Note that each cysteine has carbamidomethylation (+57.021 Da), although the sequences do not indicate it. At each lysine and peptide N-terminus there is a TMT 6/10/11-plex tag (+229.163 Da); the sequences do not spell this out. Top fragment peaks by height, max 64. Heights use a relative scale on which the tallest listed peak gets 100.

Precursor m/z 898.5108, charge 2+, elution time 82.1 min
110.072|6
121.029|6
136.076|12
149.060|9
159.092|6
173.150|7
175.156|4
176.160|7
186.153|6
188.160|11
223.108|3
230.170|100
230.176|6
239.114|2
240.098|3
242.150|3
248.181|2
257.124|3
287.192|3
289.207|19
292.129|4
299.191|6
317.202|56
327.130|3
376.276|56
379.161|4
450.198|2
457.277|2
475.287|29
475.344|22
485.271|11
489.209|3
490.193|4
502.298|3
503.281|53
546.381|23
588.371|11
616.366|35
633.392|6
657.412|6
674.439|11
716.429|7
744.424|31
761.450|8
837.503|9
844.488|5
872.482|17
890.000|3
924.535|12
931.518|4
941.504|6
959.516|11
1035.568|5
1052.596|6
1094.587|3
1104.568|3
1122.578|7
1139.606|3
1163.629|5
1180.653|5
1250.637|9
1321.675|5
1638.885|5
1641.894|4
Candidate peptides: {"SWLQQSYQAVK": "very high"}
Chemical formula: C77[13C]8H132N18[15N]2O22; Mass error: +2.0 ppm; Share of listed intensity explained: 83%; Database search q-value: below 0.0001; Measured neutral mass: 1795.007 Da; Order taken from the database: none
Interpreted peaks: 230.170 cleaved tag, 376.276 y1, 317.202 b1, 503.281 b2, 616.366 b3, 744.424 b4, 475.287 a2, 546.381 y3, 475.344 y2, 289.207 a1, 872.482 b5, 924.535 y6, 136.076 immonium Y, 674.439 y4, 588.371 a3, 485.271 b2-H2O, 959.516 b6, 1250.637 b8, 837.503 y5, 716.429 a4, 1122.578 b7, 941.504 b6-H2O, 657.412 y4-NH3, 159.092 immonium W, 1052.596 y7, 1163.629 y8-NH3, 844.488 a5, 1035.568 y7-NH3, 1321.675 b9, 1180.653 y8, 292.129 int. YQ, 931.518 a6, 379.161 int. QSY, 257.124 int. QQ, 1104.568 b7-H2O, 890.000 prec-NH3(2+), 242.150 int. LQ, 1094.587 a7, 450.198 int. SYQA

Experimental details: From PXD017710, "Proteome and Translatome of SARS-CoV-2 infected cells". The sample under study is from Homo sapiens. Proteins were cut into peptides with trypsin. Instrument used: Q Exactive HF. Fragmentation used: HCD.